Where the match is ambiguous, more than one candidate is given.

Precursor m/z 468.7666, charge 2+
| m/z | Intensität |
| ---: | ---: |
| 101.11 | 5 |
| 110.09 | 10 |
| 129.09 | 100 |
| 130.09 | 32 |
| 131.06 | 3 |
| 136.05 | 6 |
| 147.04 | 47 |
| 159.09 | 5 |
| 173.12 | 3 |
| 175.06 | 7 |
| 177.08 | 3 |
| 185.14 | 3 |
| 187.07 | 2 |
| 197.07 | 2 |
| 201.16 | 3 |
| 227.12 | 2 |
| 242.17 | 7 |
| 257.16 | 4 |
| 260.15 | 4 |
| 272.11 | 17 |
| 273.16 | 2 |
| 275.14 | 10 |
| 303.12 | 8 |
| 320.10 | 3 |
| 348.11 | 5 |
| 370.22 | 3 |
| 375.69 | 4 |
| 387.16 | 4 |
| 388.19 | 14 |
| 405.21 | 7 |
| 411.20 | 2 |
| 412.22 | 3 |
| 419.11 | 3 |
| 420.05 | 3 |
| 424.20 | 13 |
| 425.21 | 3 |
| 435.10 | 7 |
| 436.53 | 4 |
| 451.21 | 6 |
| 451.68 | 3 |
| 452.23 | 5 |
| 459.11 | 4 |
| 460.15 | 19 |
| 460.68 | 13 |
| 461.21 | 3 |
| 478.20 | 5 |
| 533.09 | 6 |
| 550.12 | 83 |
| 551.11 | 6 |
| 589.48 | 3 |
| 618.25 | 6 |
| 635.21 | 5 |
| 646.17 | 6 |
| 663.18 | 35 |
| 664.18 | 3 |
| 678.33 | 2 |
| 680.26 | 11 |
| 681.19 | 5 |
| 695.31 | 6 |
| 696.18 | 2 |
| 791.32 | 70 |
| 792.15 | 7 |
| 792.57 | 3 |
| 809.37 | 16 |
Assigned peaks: 175.06 y1+ +R, 272.11 y2+ +P, 387.16 y3+ +D, 695.31 y6+ +PPN, 242.17 b2+ +KI, 550.12 b5+ +PPN, 370.22 y3-NH3+, 678.33 y6-NH3+, 791.32 y7-NH3+, 101.11 a1+, 460.68 p-NH3++, 551.11 b5+ M+1, 696.18 y6+ M+1, 792.15 y7-NH3+ M+1
Peptide call: KIPPNDPR
How sure: 0.95
Next best: n/a
Modifications: none; Molecular formula: C41H69N13O12; Calculated mass: 935.5189 Da; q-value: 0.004; Observed mass: 935.519 Da; Residues whose order the peaks leave open: K1-I2, P3-N5

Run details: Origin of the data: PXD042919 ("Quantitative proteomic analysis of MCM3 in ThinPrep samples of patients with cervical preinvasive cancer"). The sample under study is from Homo sapiens. Sample details: material: cervical cytology cells (ThinPrep liquid-based sample); method: Orbitrap Fusion Lumos, DDA. The enzyme used for digestion was trypsin. Fragment tolerance: 0.5 m/z.